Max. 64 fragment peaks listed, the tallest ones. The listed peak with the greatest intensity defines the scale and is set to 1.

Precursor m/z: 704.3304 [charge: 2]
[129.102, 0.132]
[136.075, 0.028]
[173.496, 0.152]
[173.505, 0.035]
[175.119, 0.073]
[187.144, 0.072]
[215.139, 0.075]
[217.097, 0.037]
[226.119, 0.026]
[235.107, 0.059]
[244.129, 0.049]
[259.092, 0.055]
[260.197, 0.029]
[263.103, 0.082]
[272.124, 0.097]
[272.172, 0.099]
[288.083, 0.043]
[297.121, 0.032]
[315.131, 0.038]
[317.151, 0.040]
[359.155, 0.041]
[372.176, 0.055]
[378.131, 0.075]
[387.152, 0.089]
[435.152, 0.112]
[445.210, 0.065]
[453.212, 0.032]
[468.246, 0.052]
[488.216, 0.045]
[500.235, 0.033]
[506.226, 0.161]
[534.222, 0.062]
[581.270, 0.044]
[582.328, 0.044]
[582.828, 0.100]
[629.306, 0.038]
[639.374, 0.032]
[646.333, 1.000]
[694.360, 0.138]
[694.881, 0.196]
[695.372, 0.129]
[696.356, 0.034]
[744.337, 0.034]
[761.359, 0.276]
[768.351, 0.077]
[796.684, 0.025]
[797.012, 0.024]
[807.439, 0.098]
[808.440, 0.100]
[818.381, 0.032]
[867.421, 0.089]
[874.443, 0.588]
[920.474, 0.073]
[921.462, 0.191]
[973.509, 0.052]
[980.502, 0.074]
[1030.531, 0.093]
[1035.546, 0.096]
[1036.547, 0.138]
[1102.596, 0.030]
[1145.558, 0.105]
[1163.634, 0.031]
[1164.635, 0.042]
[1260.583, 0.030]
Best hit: FDDGVLDPNYPR
Probability: 0.99
Other possibilities: none
Molecular formula: C63H90N16O21 | Calculated mass: 1406.6466 Da | Error: -0.3 ppm | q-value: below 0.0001 | Observed mass: 1406.646 Da
Assignments:
646.333 → y5
874.443 → y7
761.359 → y6
506.226 → a5
435.152 → b4
1145.558 → y10
272.172 → y2
272.124 → internal-DGV
1030.531 → y9
387.152 → internal-DDGV
263.103 → b2
378.131 → b3
175.119 → y1
534.222 → b5
235.107 → a2
372.176 → y6-H2O++
973.509 → y8
288.083 → internal-DDG
629.306 → y5-NH3
744.337 → y6-NH3
1260.583 → y11
136.075 → imm. Y
Looks chimeric with: EGQILVSDIDYR, 2+, precursor 704.36. Ions: b3 315.131, y3 453.212, y6 768.351, y7 867.421, y8 980.502

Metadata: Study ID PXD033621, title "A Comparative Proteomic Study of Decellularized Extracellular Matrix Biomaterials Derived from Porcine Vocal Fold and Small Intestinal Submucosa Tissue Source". The sample was taken from Sus scrofa. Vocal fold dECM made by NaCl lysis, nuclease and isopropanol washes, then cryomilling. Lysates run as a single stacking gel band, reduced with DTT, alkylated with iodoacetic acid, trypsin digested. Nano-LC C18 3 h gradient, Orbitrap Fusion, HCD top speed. Sample conditions: material: vocal fold; treatment: decellularized. The protease used was trypsin. Acquisition was done on Orbitrap Fusion.